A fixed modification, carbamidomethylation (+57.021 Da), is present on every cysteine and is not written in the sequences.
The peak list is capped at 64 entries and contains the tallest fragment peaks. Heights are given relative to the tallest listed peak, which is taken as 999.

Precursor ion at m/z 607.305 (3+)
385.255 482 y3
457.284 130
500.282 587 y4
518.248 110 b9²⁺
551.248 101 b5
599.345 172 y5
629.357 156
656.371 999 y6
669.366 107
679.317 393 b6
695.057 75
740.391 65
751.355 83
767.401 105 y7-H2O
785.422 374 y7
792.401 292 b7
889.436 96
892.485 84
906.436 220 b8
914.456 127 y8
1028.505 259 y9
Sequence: SPTHQQLNEEGVDLPR [0.99]
Mods: none | Formula: C76H122N24O28 | Calculated monoisotopic mass: 1818.8860 Da | Explained intensity: 84% | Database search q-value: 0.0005 | Order not shown by the fragments: S1-Q5, L14-R16

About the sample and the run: Source organism: Arabidopsis thaliana. Conditions of this sample: strain: Col-0; time: 2.5 weeks growth; medium: soil, 16 hour photoperiod. Digestion of the proteins employed trypsin. The instrument was Q Exactive.